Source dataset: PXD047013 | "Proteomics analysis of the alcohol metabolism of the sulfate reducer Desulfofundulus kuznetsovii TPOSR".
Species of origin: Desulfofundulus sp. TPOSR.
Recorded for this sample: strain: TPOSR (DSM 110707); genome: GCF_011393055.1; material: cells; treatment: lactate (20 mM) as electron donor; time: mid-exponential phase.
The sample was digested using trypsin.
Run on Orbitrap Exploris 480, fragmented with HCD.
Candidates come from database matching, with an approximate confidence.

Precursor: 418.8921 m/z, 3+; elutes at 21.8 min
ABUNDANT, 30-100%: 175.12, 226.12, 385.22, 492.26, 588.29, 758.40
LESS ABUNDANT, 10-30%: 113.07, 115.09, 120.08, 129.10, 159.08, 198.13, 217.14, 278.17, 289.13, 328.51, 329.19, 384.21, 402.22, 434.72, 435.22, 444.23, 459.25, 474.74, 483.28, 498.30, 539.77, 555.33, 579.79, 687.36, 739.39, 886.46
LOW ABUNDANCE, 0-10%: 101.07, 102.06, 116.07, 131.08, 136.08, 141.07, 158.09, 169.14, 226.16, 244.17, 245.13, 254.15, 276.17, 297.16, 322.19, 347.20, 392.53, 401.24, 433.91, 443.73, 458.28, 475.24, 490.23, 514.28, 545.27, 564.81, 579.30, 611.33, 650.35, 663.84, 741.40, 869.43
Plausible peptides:
- GTLPQAVEHFR (99%)
Modified residues: none; Elemental formula: C56H87N17O16; Calculated monoisotopic mass: 1253.6517 Da; Error: +2.2 ppm; Share of listed intensity explained: 57%; Bond coverage: 9 of 10; Residues the ladder does not order: G1-T2
Peaks accounted for: 175.12 (y1), 588.29 (y4), 758.40 (y6), 492.26 (y8++), 226.12 (internal PQ), 328.51 (y8+++), 886.46 (y7), 435.22 (y7-NH3++), 687.36 (y5), 434.72 (y7-H2O++), 459.25 (y3), 120.08 (imm. F), 198.13 (internal PQ-CO), 159.08 (b2), 254.15 (b3-H2O), 141.07 (b2-H2O), 131.08 (a2), 158.09 (y1-NH3), 322.19 (y2), 297.16 (internal PQA), 443.73 (y7++), 869.43 (y7-NH3), 102.06 (imm. E), 650.35 (b7-NH3), 101.07 (imm. Q), 244.17 (a3)